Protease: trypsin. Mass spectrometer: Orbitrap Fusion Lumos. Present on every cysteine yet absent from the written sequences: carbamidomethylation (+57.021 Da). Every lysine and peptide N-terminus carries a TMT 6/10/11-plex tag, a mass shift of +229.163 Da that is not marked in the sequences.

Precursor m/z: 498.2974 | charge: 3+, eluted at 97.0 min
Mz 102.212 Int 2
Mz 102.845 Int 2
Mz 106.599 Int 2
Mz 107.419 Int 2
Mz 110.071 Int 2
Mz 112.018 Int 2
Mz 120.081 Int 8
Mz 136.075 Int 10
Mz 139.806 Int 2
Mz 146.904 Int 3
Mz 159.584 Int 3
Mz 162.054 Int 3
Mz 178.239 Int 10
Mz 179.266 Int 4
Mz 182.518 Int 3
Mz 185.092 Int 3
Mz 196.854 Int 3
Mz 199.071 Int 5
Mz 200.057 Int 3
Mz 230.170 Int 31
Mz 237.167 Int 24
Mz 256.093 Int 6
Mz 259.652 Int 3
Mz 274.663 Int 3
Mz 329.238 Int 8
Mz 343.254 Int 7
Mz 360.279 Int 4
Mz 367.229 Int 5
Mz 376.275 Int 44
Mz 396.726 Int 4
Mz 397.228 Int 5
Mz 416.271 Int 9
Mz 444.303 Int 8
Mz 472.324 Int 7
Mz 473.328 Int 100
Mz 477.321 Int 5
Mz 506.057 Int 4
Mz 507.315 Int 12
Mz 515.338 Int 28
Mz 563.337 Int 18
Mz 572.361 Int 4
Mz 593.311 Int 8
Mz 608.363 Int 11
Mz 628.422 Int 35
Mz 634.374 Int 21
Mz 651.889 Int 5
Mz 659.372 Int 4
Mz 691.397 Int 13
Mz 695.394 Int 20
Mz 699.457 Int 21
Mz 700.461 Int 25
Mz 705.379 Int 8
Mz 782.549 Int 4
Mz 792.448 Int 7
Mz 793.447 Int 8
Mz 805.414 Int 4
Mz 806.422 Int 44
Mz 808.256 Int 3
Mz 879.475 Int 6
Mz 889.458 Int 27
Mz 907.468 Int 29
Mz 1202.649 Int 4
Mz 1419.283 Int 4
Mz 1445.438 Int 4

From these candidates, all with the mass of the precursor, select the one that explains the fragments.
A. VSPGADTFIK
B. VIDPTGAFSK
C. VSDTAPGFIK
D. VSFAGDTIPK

D, which is VSFAGDTIPK.

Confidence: 99%
Fragment annotation: 120.081 [Imm-F] | 230.170 [whole tag] | 237.167 [y2^2] | 329.238 [b1] | 376.275 [y1] | 416.271 [b2] | 473.328 [y2] | 563.337 [b3] | 634.374 [b4] | 691.397 [b5] | 806.422 [b6] | 879.475 [a7] | 889.458 [b7-18] | 907.468 [b7]